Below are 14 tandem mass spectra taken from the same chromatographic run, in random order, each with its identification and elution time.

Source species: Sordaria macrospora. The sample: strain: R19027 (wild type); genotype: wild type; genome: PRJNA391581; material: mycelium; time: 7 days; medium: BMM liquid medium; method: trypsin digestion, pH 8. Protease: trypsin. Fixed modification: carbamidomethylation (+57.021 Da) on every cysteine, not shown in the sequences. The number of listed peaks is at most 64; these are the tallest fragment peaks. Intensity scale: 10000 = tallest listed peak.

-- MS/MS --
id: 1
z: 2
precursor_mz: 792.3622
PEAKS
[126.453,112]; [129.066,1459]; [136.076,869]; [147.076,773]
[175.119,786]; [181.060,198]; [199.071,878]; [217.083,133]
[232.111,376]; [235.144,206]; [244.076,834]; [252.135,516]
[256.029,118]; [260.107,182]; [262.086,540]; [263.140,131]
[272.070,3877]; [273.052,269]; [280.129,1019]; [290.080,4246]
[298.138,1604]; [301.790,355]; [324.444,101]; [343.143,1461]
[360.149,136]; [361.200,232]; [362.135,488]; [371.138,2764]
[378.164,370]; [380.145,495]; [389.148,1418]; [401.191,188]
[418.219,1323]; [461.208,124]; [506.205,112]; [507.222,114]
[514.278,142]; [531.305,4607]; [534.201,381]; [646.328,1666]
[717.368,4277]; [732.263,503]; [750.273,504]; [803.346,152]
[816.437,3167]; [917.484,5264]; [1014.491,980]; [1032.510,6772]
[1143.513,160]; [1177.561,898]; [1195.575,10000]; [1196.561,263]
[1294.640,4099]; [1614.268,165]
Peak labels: y1 +R at 175.119, y2 +W at 361.200, y3 +G at 418.219, y4 +L at 531.305, y5 +D at 646.328, y6 +A at 717.368, y7 +V at 816.437, y8 +T at 917.484, y9 +D at 1032.510, y10 +Y at 1195.575, y11 +V at 1294.640, b2 +EC at 290.080, b3 +V at 389.148, y3-NH3 at 401.191, y4-NH3 at 514.278, y9-H2O at 1014.491, y10-H2O at 1177.561, b2-H2O at 272.070, b3-H2O at 371.138, b4-H2O at 534.201, b6-H2O at 750.273, a2 at 262.086, internal DT-H2O at 199.071, internal DT at 217.083, internal CV-CO at 232.111, internal VY-CO at 235.144, internal CV at 260.107, internal VY at 263.140, internal YDT-H2O at 362.135, internal VYD at 378.164, internal YDT at 380.145, immonium Y at 136.076
Best match: ECVYDTVADLGWR (high, 99%)
Retention time: 68.4 min

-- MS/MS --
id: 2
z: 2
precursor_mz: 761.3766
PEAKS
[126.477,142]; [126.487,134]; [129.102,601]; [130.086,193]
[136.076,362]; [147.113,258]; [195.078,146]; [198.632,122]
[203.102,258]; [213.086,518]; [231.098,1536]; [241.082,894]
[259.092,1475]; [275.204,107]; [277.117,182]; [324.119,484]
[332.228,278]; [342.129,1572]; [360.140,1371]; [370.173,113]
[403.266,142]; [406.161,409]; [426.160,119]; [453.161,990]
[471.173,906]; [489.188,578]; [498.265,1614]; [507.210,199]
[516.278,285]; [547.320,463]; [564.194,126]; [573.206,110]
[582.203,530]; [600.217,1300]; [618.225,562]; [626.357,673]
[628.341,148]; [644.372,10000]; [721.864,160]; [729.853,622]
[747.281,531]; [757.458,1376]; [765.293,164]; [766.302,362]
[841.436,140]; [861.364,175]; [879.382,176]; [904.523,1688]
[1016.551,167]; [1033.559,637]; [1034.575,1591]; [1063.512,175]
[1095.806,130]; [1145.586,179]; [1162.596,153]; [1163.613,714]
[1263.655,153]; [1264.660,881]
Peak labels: y1 +K at 147.113, y2 +K at 275.204, y3 +G at 332.228, y4 +A at 403.266, y6 +GS at 547.320, y7 +P at 644.372, y8 +I at 757.458, y9 +F at 904.523, y10 +E at 1033.559, y12 +TE at 1263.655, b2 +EE at 259.092, b3 +T at 360.140, b5 +EE at 618.225, b6 +F at 765.293, y1-H2O at 129.102, y1-NH3 at 130.086, y7-H2O at 626.357, y11-NH3 at 1145.586, b2-H2O at 241.082, b3-H2O at 342.129, b4-H2O at 471.173, b5-H2O at 600.217, b6-H2O at 747.281, a2 at 231.098, internal EF at 277.117, internal PGSAG at 370.173, internal EEF at 406.161, internal PGSAGK at 498.265, internal TEEF at 507.210
Best match: EETEEFIPGSAGKK (high, 99%)
Retention time: 24.0 min

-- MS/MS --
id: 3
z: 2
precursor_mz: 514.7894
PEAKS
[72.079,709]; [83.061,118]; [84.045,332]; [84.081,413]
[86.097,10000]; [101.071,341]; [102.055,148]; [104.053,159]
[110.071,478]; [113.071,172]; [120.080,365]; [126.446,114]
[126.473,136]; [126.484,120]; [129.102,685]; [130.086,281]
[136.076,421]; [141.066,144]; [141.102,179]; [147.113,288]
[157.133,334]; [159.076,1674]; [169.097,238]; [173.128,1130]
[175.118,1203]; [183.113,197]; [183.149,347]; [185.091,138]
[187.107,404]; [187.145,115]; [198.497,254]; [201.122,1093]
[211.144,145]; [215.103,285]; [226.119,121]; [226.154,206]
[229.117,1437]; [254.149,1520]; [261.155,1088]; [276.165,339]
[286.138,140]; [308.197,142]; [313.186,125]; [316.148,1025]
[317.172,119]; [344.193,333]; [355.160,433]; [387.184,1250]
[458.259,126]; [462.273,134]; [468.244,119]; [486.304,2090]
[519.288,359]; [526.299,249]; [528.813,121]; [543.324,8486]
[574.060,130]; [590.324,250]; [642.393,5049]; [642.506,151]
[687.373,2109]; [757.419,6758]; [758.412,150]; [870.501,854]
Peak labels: y1 +R at 175.118, y2 +T at 276.165, y4 +PI at 486.304, y5 +G at 543.324, y6 +V at 642.393, y7 +D at 757.419, y8 +I at 870.501, b2 +AS at 159.076, b4 +ID at 387.184, y5-NH3 at 526.299, y6-NH3++ at 313.186, b2-H2O at 141.066, b3-H2O at 254.149, b5-H2O at 468.244, internal SI-CO at 173.128, internal SI-H2O at 183.113, internal PI-CO at 183.149, internal DV-CO at 187.107, internal SI at 201.122, internal PI at 211.144, internal DV at 215.103, internal ID at 229.117, internal SID at 316.148, immonium V at 72.079, immonium L/I at 86.097
Best match: ASIDVGPITR (high, 99%)
Retention time: 37.3 min

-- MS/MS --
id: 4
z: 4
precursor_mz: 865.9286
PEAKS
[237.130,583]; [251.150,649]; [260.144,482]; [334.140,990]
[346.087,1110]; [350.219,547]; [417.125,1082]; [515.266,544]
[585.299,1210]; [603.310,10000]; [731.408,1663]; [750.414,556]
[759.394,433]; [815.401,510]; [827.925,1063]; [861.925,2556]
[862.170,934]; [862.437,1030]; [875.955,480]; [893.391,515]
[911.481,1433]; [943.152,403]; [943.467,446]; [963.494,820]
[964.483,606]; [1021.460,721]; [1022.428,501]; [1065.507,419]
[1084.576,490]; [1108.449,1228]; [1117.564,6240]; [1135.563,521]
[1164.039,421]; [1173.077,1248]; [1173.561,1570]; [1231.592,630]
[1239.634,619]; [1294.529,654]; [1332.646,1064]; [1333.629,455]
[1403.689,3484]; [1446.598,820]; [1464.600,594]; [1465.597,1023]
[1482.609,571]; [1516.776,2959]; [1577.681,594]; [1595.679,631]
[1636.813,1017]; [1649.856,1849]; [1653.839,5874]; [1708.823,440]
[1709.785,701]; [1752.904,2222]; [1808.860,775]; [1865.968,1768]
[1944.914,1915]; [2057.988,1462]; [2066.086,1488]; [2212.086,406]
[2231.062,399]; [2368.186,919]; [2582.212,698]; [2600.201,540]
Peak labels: y7 at 603.310, y8 +K at 731.408, y9 +M at 862.437, y10 +T at 963.494, y12 +PG at 1117.564, y13 +N at 1231.592, y14 +T at 1332.646, y15 +A at 1403.689, y16 +L at 1516.776, y17 +H at 1653.839, y18 +V at 1752.904, y19 +I at 1865.968, y21 +SL at 2066.086, b3 +GFE at 334.140, b9 at 1108.449, b10 +W at 1294.529, b12 +TS at 1482.609, b13 +L at 1595.679, b16 +IVH at 1944.914, b17 +L at 2057.988, y7-H2O at 585.299, y17-NH3 at 1636.813, b12-H2O at 1464.600, b12-NH3 at 1465.597, b13-H2O at 1577.681, b19-H2O at 2212.086, b20-NH3++ at 1164.039, b23-NH3 at 2582.212, internal HL at 251.150, internal MK at 260.144, internal IVH at 350.219, internal PGTMK at 515.266
Best match: GFEWDKEESWTSLIVHLATNPGTMKPAGGSSK (high, 99%)
Retention time: 84.7 min

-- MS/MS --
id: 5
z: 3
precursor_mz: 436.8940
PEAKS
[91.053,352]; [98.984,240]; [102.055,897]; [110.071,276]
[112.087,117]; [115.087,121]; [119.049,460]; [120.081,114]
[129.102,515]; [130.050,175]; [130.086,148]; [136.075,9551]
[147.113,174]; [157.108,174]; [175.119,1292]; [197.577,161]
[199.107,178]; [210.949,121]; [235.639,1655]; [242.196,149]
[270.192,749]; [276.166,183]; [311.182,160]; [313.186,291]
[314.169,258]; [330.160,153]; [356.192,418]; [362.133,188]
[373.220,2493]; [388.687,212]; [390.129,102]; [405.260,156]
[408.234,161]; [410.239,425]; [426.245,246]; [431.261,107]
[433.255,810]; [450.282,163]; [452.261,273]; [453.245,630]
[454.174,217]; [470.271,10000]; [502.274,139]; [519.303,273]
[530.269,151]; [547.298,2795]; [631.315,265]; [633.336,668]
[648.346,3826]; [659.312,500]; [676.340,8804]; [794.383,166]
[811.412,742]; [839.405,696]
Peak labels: y1 +R at 175.119, y2 +T at 276.166, y3 +P at 373.220, y4 +P at 470.271, y4++ at 235.639, y5 +Y at 633.336, b2 +RI at 270.192, b3 +Y at 433.255, b4 +N at 547.298, b5 +E at 676.340, b6 +Y at 839.405, y1-H2O at 157.108, y3-NH3 at 356.192, y4-H2O at 452.261, y4-NH3 at 453.245, b4-NH3 at 530.269, b5-NH3 at 659.312, b5-NH3++ at 330.160, a2 at 242.196, a3 at 405.260, a4 at 519.303, a5 at 648.346, a6 at 811.412, internal PT at 199.107, immonium E at 102.055, immonium R-NH3 at 112.087, immonium Y at 136.075
Best match: RIYNEYPPTR (high, 99%)
Retention time: 15.5 min

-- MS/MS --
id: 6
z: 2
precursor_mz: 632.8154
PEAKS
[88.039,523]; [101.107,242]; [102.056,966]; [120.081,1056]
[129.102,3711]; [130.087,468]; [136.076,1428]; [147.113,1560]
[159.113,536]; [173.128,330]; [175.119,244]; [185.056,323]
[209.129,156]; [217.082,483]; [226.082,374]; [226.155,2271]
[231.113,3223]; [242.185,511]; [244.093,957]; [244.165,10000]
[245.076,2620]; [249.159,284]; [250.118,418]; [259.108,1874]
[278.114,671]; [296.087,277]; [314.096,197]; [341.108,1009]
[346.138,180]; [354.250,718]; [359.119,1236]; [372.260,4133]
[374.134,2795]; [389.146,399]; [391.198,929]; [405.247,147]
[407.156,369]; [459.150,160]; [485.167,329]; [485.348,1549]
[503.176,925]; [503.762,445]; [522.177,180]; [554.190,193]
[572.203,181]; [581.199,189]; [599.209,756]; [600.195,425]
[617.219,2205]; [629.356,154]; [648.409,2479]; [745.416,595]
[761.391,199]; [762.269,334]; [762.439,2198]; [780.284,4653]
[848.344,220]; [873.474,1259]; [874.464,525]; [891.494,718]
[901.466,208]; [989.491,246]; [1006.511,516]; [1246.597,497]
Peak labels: y1 +K at 147.113, y2 +P at 244.165, y3 +K at 372.260, y4 +I at 485.348, y5 +Y at 648.409, y7 +EN at 891.494, y8 +D at 1006.511, y8++ at 503.762, b2 +(pyro)-QF at 259.108, b3 +D at 374.134, b4 +E at 503.176, b5 +N at 617.219, b6 +Y at 780.284, y1-H2O at 129.102, y1-NH3 at 130.087, y2-H2O at 226.155, y3-H2O at 354.250, y7-NH3 at 874.464, y8-NH3 at 989.491, b4-H2O at 485.167, b5-H2O at 599.209, b5-NH3 at 600.195, b6-H2O at 762.269, a2 at 231.113, a3 at 346.138, internal DE-CO at 217.082, internal EN-H2O at 226.082, internal IK at 242.185, internal EN at 244.093, internal DE at 245.076, internal NY-CO at 250.118, internal NY at 278.114, internal DEN-H2O at 341.108, internal DEN at 359.119, internal ENY-H2O at 389.146, internal NYI at 391.198, internal YIK at 405.247, internal ENY at 407.156, immonium D at 88.039, immonium K at 101.107, immonium E at 102.056, immonium F at 120.081, immonium Y at 136.076
Best match: (pyro)-QFDENYIKPK (high, 99%)
Retention time: 44.3 min

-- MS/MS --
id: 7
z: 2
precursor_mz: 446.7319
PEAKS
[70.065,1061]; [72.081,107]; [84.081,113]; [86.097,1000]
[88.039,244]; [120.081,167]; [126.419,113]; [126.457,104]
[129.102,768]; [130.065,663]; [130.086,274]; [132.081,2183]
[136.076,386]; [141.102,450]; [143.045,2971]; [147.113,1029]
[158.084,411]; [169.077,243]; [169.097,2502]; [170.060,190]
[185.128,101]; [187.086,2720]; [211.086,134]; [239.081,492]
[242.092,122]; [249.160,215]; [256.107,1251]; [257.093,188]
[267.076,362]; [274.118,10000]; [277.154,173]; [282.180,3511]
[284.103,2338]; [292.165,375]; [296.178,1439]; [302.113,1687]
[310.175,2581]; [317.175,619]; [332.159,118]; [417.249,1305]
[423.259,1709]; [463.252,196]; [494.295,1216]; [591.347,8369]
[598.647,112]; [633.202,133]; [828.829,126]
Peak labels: y1 +K at 147.113, y2 +Y at 310.175, y3 +L at 423.259, y4 +A at 494.295, y5 +P at 591.347, y5++ at 296.178, b2 +DW at 302.113, y1-H2O at 129.102, y1-NH3 at 130.086, y2-H2O at 292.165, b2-H2O at 284.103, a1 at 88.039, a2 at 274.118, internal PA-CO at 141.102, internal PA at 169.097, internal AL at 185.128, internal LY-CO at 249.160, internal LY at 277.154, internal PAL at 282.180, immonium P at 70.065, immonium K-NH3 at 84.081, immonium L/I at 86.097, immonium Y at 136.076
Best match: DWPALYK (high, 99%)
Retention time: 51.7 min

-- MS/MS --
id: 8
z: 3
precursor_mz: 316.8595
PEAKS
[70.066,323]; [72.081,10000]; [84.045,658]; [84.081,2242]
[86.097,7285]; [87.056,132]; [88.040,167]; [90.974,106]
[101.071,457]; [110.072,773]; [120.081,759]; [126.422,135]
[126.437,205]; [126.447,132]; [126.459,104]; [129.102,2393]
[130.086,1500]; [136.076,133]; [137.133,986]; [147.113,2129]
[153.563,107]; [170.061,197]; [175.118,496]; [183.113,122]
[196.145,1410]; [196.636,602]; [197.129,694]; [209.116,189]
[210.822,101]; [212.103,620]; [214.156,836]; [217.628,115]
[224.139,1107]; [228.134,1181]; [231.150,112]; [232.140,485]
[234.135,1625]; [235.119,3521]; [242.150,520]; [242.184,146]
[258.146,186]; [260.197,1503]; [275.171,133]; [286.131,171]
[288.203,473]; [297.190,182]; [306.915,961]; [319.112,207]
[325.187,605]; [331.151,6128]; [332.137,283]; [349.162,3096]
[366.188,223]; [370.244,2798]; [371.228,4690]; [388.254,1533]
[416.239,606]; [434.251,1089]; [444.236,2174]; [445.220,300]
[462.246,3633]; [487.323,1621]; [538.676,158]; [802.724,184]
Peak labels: y1 +K at 147.113, y2 +L at 260.197, y3 +Q at 388.254, y4 +V at 487.323, b2 +HP at 235.119, b3 +N at 349.162, b4 +I at 462.246, y1-H2O at 129.102, y1-NH3 at 130.086, y2-H2O at 242.184, y3-H2O at 370.244, y3-NH3 at 371.228, b3-H2O at 331.151, b3-NH3 at 332.137, b4-H2O at 444.236, b4-NH3 at 445.220, a4 at 434.251, internal PN at 212.103, internal QL-CO at 214.156, internal NI at 228.134, internal QL at 242.150, internal PNI at 325.187, immonium P at 70.066, immonium V at 72.081, immonium Q-NH3 at 84.045, immonium K-NH3 at 84.081, immonium L/I at 86.097, immonium N at 87.056, immonium Q at 101.071, immonium H at 110.072
Best match: HPNIVQLK (high, 99%)
Retention time: 15.3 min

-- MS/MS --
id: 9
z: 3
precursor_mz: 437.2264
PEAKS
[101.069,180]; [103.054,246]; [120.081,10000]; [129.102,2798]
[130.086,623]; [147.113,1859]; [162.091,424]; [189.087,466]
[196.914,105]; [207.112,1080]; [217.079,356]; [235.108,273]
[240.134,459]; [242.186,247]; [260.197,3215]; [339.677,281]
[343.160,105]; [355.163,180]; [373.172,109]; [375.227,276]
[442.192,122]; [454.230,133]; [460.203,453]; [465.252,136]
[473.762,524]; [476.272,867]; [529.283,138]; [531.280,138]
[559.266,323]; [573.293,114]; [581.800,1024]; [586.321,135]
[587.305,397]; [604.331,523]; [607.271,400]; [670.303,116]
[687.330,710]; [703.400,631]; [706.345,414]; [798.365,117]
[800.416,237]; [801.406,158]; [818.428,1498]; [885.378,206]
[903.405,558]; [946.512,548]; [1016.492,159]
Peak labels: y1 +K at 147.113, y2 +I at 260.197, y3 +D at 375.227, y4 +T at 476.272, y5 +Q at 604.331, y6 +V at 703.400, y7 +D at 818.428, y8 +K at 946.512, y8++ at 473.762, y10++ +SE at 581.800, b2 +FS at 235.108, b5 +EKD at 607.271, b6 +V at 706.345, y1-H2O at 129.102, y1-NH3 at 130.086, y2-H2O at 242.186, y5-H2O at 586.321, y5-NH3 at 587.305, y7-H2O at 800.416, y7-NH3 at 801.406, y8-NH3++ at 465.252, y9-H2O++ at 529.283, y10-NH3++ at 573.293, a2 at 207.112, internal DVQ at 343.160, internal EKD-H2O at 355.163, internal EKD at 373.172, internal SEKD at 460.203, immonium F at 120.081
Best match: FSEKDVQTDIK (high, 99%)
Retention time: 23.8 min

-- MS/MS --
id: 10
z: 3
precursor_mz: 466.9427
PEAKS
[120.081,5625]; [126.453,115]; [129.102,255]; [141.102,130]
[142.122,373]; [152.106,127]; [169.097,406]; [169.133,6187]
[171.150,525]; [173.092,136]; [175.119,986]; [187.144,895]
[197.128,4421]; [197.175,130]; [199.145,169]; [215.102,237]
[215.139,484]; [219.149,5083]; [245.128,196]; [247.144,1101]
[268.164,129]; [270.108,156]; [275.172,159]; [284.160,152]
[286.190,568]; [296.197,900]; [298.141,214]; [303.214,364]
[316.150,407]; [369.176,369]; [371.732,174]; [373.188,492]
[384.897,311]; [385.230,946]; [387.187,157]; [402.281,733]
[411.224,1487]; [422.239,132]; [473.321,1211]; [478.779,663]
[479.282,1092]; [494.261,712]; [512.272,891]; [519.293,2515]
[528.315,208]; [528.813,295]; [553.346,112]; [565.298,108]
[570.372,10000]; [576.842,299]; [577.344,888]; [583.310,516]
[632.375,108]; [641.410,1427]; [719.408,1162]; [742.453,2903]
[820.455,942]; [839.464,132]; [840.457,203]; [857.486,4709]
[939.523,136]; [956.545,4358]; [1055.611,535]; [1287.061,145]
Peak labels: y1 +R at 175.119, y2 +K at 303.214, y3 +V at 402.281, y4 +A at 473.321, y5 +P at 570.372, y6 +A at 641.410, y7 +T at 742.453, y7++ at 371.732, y8 +D at 857.486, y9 +V at 956.545, y9++ at 478.779, y10 +V at 1055.611, y10++ at 528.315, y11++ +P at 576.842, y11+++ at 384.897, b2 +VF at 247.144, y2-NH3 at 286.190, y5-NH3 at 553.346, y8-H2O at 839.464, y8-NH3 at 840.457, y9-NH3 at 939.523, a2 at 219.149, internal AP-CO at 141.102, internal AP at 169.097, internal PV-CO at 169.133, internal VV-CO at 171.150, internal TA at 173.092, internal PV at 197.128, internal VV at 199.145, internal VD at 215.102, internal FP at 245.128, internal PAV at 268.164, internal PVV at 296.197, internal VDT-H2O at 298.141, internal VDT at 316.150, internal VDTA at 387.187, internal PVVD at 411.224, internal PVVDT at 512.272, internal PVVDTA at 583.310, immonium F at 120.081
Best match: VFPVVDTAPAVKR (high, 99%)
Probably mixed in: LTSLPFQK [z=2] - b2 at 215.139, y2 at 275.172, y3 at 422.239, y4 at 519.293, y5 at 632.375, y6 at 719.408, y7 at 820.455
Retention time: 39.6 min

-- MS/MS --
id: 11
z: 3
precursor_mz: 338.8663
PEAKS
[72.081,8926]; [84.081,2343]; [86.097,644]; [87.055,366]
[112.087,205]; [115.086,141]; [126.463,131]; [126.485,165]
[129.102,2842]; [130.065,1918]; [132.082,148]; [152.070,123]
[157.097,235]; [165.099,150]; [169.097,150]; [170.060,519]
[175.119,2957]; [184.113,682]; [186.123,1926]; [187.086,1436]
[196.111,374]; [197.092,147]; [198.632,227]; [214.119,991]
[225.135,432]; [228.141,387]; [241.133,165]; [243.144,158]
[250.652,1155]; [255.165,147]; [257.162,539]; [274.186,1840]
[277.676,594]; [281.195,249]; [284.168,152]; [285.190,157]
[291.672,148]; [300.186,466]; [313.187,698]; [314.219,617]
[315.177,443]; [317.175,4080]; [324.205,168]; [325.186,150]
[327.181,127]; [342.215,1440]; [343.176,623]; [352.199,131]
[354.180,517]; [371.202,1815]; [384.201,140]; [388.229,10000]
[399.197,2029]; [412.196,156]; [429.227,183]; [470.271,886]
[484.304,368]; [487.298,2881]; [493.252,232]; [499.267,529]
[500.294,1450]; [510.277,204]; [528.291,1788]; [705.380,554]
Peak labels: y1 +R at 175.119, y2 +V at 274.186, y3 +N at 388.229, y4 +V at 487.298, b2 +GK at 186.123, b3 +G at 243.144, b4 +V at 342.215, b5 +W at 528.291, b7++ +VN at 371.202, y2-NH3 at 257.162, y4-NH3 at 470.271, b2-NH3 at 169.097, b3-H2O at 225.135, b4-H2O at 324.205, b4-NH3 at 325.186, b5-H2O at 510.277, a4 at 314.219, a5 at 500.294, internal GV-CO at 129.102, internal GV at 157.097, internal VN at 214.119, internal KGV at 285.190, internal VNV at 313.187, internal GVW at 343.176, internal VWVN at 499.267, immonium V at 72.081, immonium K-NH3 at 84.081, immonium N at 87.055, immonium R-NH3 at 112.087
Best match: GKGVWVNVR (high, 99%)
Retention time: 17.5 min

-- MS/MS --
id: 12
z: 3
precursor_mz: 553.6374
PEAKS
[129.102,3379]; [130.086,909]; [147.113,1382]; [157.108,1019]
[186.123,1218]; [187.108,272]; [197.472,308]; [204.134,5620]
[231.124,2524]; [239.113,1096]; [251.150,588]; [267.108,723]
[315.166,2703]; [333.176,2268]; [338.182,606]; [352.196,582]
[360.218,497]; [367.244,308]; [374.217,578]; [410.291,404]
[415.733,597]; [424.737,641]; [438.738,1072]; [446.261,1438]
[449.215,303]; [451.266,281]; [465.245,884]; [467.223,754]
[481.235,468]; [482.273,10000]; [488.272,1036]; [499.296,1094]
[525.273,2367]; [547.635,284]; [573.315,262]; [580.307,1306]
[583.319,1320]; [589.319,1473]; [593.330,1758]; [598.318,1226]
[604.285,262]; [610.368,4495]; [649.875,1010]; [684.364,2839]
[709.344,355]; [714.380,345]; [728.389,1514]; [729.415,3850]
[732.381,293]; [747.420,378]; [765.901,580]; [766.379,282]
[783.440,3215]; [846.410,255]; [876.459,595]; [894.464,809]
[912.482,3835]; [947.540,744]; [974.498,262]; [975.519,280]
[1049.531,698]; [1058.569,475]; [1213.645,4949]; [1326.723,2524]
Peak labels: y1 +K at 147.113, y2 +G at 204.134, y3 +E at 333.176, y4 +I at 446.261, y5 +H at 583.319, y6 +T at 684.364, y7 +V at 783.440, y8 +E at 912.482, y9 +H at 1049.531, y9++ at 525.273, y10++ +K at 589.319, b3 +RPL at 367.244, b4 +D at 482.273, b5 +K at 610.368, b6 +H at 747.420, b6++ at 374.217, b7++ +E at 438.738, b8++ +V at 488.272, b10 +TH at 1213.645, b11 +I at 1326.723, b12++ +E at 728.389, y1-H2O at 129.102, y1-NH3 at 130.086, y2-H2O at 186.123, y2-NH3 at 187.108, y3-H2O at 315.166, y8-H2O at 894.464, b4-NH3 at 465.245, b6-H2O at 729.415, b9-H2O at 1058.569, b10-H2O++ at 598.318, precursor-H2O+++ at 547.635, internal TH at 239.113, internal HI at 251.150, internal HE at 267.108, internal VTH at 338.182, internal THI at 352.196, internal VTHI at 451.266, internal HEVT at 467.223
Best match: RPLDKHEVTHIEGK (high, 99%)
Retention time: 5.3 min

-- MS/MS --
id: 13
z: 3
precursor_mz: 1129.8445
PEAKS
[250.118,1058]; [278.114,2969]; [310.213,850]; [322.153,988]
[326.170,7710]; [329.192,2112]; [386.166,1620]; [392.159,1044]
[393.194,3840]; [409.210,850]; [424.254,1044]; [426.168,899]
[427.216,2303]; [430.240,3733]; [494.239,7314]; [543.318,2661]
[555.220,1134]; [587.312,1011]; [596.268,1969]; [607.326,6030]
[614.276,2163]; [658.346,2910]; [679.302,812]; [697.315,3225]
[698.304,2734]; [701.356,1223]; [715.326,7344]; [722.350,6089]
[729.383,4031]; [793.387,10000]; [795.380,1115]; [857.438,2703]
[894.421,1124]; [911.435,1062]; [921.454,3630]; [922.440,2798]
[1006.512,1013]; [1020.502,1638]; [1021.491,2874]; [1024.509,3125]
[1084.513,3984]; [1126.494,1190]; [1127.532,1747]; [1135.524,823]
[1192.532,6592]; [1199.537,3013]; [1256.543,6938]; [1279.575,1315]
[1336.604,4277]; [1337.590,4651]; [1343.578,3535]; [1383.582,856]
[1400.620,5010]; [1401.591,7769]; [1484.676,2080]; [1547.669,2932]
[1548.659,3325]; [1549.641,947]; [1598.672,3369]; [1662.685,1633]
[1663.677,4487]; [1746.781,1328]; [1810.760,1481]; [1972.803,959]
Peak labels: y2 +M(ox)R at 322.153, y3 +A at 393.194, y4 +T at 494.239, y5 +L at 607.326, y6 +D at 722.350, y7 +A at 793.387, y8 +Q at 921.454, y9 +Y at 1084.513, y10 +D at 1199.537, y11 +G at 1256.543, y12 +S at 1343.578, y13 +G at 1400.620, y14 +F at 1547.669, y15 +D at 1662.685, y17 +YF at 1972.803, b4 at 386.166, b6 +LD at 614.276, b7 +T at 715.326, b9 +PV at 911.435, y3-CH4SO at 329.192, y4-CH4SO at 430.240, y13-CH4SO at 1336.604, y13-NH3 at 1383.582, y22-H2O++ at 1279.575, b6-H2O at 596.268, b7-H2O at 697.315, b7-NH3 at 698.304, b9-NH3 at 894.421, b10-H2O at 1006.512, internal NY-CO at 250.118, internal NY at 278.114, internal PVI at 310.213, internal PLD at 326.170, internal NYN at 392.159, internal PVIN at 424.254, internal YFD at 426.168, internal PLDT at 427.216, internal NYNY at 555.220
Best match: SSNPLDTPVINYNYFDFGSGDYQADLTAM(ox)R (high, 99%)
Retention time: 97.4 min

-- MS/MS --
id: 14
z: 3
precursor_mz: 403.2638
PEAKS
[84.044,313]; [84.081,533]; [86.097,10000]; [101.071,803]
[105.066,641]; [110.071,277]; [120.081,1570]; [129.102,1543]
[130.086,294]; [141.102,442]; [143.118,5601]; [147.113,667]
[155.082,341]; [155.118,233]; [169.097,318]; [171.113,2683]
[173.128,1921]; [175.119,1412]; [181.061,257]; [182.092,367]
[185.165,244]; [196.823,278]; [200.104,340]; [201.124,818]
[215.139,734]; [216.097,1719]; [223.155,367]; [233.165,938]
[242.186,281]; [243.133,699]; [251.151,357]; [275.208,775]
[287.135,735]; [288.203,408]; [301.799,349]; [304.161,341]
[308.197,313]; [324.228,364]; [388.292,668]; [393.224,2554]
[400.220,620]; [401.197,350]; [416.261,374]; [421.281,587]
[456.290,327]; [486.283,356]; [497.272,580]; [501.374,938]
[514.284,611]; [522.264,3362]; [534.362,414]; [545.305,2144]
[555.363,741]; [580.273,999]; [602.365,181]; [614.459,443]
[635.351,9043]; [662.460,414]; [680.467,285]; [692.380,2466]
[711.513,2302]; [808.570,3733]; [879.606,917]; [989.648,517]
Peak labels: y1 +K at 147.113, y2 +K at 275.208, y3 +I at 388.292, y4 +L at 501.374, y5 +L at 614.459, y6 +P at 711.513, y7 +P at 808.570, y8 +A at 879.606, b2 +LS at 201.124, b4 +QA at 400.220, b5 +P at 497.272, y1-H2O at 129.102, y1-NH3 at 130.086, a2 at 173.128, internal SQA at 287.135, internal PPL at 308.197, internal PLL at 324.228, internal PPLL at 421.281, internal PPLLI at 534.362, internal PPLLIK at 662.460, immonium Q-NH3 at 84.044, immonium K-NH3 at 84.081, immonium L/I at 86.097, immonium Q at 101.071
Best match: LSQAPPLLIKK (high, 99%)
Retention time: 34.1 min